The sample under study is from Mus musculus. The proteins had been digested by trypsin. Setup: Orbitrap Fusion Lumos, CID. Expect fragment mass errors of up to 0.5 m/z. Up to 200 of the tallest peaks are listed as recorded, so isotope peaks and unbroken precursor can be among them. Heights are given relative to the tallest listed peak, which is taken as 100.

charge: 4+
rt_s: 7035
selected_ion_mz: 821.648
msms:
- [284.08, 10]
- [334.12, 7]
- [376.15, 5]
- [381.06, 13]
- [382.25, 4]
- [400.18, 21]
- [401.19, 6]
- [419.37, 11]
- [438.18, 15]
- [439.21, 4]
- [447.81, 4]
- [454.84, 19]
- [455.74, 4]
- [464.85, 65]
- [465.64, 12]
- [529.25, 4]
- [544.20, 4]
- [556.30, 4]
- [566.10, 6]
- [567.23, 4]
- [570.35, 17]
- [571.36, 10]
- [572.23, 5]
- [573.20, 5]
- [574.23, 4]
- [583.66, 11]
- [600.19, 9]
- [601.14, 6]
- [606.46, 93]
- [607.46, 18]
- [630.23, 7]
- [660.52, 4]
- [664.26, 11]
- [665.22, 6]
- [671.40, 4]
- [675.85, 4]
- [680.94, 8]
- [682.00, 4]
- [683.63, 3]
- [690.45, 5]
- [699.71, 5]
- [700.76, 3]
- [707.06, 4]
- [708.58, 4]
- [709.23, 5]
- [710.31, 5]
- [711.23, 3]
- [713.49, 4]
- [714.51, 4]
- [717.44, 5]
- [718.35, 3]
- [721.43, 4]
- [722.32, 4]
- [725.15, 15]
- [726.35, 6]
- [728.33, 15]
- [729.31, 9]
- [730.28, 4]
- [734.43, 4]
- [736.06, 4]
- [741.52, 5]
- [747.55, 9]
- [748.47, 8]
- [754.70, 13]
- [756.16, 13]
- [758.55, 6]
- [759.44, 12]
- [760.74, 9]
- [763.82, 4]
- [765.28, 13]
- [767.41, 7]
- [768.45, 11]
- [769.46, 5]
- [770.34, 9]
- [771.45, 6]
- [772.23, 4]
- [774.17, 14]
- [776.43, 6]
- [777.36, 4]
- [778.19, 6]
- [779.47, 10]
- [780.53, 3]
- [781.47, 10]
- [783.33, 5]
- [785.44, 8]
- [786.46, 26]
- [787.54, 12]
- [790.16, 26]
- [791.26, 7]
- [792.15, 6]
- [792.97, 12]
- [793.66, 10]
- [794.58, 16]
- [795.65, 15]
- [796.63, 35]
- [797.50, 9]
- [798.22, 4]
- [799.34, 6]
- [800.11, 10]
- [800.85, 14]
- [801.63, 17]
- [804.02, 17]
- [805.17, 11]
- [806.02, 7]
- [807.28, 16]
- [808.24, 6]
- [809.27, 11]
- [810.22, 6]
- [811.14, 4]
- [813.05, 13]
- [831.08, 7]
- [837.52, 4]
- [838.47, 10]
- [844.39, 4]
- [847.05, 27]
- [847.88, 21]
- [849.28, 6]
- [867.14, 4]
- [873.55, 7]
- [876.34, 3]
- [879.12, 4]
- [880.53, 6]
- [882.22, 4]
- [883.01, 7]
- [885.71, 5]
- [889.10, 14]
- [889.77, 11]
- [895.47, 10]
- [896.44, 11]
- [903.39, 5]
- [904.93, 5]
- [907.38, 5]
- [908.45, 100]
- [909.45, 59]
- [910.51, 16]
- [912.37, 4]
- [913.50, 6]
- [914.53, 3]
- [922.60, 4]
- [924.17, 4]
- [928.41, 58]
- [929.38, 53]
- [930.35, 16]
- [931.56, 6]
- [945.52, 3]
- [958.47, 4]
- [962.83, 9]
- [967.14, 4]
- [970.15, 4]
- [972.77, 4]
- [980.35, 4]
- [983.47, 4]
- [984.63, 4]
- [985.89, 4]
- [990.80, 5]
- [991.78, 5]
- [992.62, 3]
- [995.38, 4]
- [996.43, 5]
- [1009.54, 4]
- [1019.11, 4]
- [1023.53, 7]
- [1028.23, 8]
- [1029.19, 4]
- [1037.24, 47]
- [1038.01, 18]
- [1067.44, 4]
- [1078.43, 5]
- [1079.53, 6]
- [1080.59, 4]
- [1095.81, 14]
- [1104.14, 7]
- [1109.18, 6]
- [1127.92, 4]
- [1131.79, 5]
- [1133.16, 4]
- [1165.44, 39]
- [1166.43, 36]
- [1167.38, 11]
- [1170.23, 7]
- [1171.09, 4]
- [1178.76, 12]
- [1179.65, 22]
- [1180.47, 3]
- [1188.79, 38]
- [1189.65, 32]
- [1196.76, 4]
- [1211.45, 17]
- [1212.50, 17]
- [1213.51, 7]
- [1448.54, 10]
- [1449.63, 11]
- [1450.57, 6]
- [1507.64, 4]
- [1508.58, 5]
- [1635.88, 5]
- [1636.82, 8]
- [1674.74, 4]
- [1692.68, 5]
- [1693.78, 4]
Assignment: [+229.1629]-GLP[+15.9949]GPP[+15.9949]GAP[+15.9949]GPQGFQGPPGEPGEPGGSGPM[+15.9949]GPR
Confidence in the match: 0.20
Competing matches: [+229.1629]-GLP[+15.9949]GPP[+15.9949]GAP[+15.9949]GPQGFQGPPGEPGEPGGSGP[+15.9949]MGPR (0.05); [+229.1629]-GLP[+15.9949]GPP[+15.9949]GAP[+15.9949]GPQGFQGPPGEPGEPGGSGPMGP[+15.9949]R (0.05)
The fragments leave the site open.
Neutral mass: 3282.563 Da
Peak annotations for the first candidate:
y5: 573.20
y6 +G: 630.23
y8 +GS: 774.17
y10 +PG: 928.41
y10++: 464.85
y13 +PGE: 1211.45
y13++: 606.46
y17++: 796.63
y19++ +QG: 889.10
y20++ +F: 962.83
y25++: 1188.79
b2 +[+229.1629]-GL: 400.18
b4 +P[+15.9949]G: 570.35
b7 +PP[+15.9949]G: 837.52
b8 +A: 908.45
b10 +P[+15.9949]G: 1078.43
b14: 1507.64
b15 +Q: 1635.88
b16++ +G: 847.05
b17++ +P: 895.47
b20++ +PGE: 1037.24
b23++ +PGE: 1178.76
y25-H2O++: 1179.65
b2 isotope: 401.19
b8 isotope: 909.45
b14 isotope: 1508.58